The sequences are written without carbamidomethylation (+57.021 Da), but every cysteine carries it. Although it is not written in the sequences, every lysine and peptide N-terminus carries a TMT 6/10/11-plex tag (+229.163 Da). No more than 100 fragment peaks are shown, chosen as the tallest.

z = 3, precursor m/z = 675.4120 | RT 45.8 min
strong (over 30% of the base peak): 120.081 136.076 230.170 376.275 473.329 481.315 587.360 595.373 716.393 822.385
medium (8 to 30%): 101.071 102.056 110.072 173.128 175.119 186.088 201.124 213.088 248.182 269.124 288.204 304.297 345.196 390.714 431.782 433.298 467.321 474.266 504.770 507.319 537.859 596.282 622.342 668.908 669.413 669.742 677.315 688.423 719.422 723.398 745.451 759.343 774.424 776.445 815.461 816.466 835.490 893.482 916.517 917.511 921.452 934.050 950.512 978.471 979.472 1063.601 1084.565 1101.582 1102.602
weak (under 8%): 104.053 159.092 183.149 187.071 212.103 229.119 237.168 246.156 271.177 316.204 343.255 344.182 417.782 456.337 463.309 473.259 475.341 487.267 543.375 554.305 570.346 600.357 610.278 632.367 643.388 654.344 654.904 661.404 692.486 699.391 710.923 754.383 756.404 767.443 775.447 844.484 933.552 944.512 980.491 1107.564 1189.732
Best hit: KFQVLDFTNPK - confident
Error: +3.3 ppm
Bonds covered: 8 of 10
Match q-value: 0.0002
Taxon: Rattus norvegicus
Neutral mass: 2023.214 Da
Fragment assignments: 376.275 y1, 473.329 y2, 237.168 y2^2, 688.423 y4, 835.490 y5, 950.512 y6, 1063.601 y7, 431.782 b3^2, 481.315 b4^2, 537.859 b5^2, 1189.732 b6, 595.373 b6^2, 668.908 b7^2, 719.422 b8^2, 776.445 b9^2, 570.346 y3-17, 710.923 b8-17^2, 767.443 b9-18^2, 816.466 b10-17^2, 669.413 parent-18^3, 669.742 parent-17^3, 101.071 Q immonium, 120.081 F immonium, 230.170 tag ion

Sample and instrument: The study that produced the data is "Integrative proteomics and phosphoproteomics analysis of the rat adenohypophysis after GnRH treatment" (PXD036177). Derived from Rattus norvegicus. Sample details: material: adenohypophysis; multiplexed conditions: negative control and GnRH (gonadorelin) treated. Digestion protease: trypsin. Mass spectrometer Q Exactive HF, fragmentation HCD.